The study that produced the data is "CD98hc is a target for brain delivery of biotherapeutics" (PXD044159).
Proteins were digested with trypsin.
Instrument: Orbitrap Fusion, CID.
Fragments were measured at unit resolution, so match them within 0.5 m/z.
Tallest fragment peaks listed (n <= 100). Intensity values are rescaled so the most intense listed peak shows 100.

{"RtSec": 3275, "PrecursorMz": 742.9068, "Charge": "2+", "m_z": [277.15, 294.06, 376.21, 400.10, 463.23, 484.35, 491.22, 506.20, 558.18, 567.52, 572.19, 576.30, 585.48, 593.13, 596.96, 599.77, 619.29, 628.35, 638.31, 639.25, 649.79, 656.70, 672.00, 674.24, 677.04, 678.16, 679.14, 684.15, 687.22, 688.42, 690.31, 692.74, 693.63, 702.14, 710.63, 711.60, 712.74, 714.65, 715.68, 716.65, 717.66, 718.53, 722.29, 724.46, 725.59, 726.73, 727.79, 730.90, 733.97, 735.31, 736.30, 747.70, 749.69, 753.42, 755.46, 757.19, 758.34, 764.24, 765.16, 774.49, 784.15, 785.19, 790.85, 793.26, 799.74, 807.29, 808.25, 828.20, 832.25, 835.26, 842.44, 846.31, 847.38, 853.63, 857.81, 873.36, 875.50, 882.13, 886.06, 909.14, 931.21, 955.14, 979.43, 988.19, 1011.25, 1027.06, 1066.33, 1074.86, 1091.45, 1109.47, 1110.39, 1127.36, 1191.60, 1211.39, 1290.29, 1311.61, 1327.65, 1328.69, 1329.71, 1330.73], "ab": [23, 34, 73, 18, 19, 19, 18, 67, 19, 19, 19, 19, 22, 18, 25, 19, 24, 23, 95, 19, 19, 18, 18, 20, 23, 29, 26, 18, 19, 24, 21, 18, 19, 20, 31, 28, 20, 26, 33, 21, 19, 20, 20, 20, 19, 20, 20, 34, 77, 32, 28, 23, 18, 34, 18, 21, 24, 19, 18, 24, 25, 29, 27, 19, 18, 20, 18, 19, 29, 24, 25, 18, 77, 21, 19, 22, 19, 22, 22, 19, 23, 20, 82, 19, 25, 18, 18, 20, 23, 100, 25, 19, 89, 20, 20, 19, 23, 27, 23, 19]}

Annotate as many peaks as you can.
ion	m/z
y1	376.21
y2	491.22
y3	638.31
y4	753.42
y6	979.43
y8	1191.60
b2	294.06
b4	506.20
b5	619.29
b7	847.38
b9	1109.47
y4-H2O	735.31
b2-NH3	277.15
b9-H2O	1091.45
parent-H2O^2	733.97
y3 13C	639.25
b9 13C	1110.39

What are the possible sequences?
HRPDLIDFDK[+229.1629] (99%)

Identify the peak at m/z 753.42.
It is y4 at m/z 753.42: the last 4 residues (DFDK), charge 1+.

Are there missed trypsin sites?
The peptide contains none.